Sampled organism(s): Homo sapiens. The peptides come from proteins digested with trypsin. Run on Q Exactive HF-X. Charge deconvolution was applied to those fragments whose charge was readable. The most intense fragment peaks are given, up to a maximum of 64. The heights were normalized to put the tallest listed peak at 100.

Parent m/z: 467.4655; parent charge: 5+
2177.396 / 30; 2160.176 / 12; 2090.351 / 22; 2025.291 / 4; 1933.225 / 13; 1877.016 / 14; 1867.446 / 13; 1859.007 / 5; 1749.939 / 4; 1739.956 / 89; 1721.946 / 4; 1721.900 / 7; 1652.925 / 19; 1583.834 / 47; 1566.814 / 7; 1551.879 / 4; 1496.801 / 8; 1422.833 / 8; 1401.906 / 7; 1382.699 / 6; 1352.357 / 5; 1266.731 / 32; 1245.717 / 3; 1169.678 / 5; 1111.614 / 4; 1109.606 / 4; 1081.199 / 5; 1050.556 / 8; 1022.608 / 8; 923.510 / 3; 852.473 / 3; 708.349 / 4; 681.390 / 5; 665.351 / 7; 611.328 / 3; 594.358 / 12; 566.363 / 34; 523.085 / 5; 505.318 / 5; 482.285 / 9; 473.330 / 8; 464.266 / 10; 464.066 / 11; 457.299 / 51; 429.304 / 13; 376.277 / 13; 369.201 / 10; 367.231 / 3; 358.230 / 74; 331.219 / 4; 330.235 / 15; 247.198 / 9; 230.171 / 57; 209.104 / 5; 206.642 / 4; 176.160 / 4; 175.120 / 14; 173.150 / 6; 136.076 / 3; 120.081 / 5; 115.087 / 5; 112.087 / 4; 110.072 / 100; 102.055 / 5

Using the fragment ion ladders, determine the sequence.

Precursor m/z 467.4655, charge 5+, neutral mass 2332.291 Da.

y ladder from the C-terminus, baseline water + proton = 19.018:
y1 376.277: +357.259 = K(+229.16)
y2 505.318: +129.041 = E
y3 665.351: +160.033 = C(+57.02)
y4 1022.608: +357.257 = K(+229.16)
y5 1169.678: +147.070 = F
y6 1266.731: +97.053 = P
y7 1422.833: +156.102 = R
y8 1551.879: +129.046 = E
y9 1652.925: +101.046 = T
y10 1739.956: +87.031 = S
y11 1877.016: +137.060 = H
Interval from the last y ion to the full peptide (MH+): 456.28 = a mass that would fit A + R, or L/I + N, or Q + V, after taking off the terminal +229.16

In the b series, reading runs from the N-terminus and begins at a proton (1.007):
b1 358.230: +357.223 = Q with the terminal +229.16
b2 457.299: +99.069 = V
b3 594.358: +137.059 = H
b4 681.390: +87.032 = S

The match is the peptide [TMT6plex]-QVHSTERPFK[TMT6plex]C[Carbamidomethyl]EK[TMT6plex]. Its calculated mass is 2332.293 Da.

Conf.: 0.99
Labelled peaks:
ion	m/z
immonium E	102.06
immonium H	110.07
immonium R-NH3	112.09
immonium F	120.08
whole tag	230.17
a1+	330.24
b1+	358.23
y1+	376.28
a2+	429.30
b2+	457.30
p-NH3^5	464.07
p-NH3^5 isotope	464.27
y2+	505.32
a3+	566.36
b3+	594.36
y3+	665.35
b4+	681.39
y4+	1022.61
b7-NH3+	1050.56
y5+	1169.68
y6+	1266.73
y7+	1422.83
y8+	1551.88
y9+	1652.93
y10-H2O+	1721.95
y10+	1739.96
y11-H2O+	1859.01
y11+	1877.02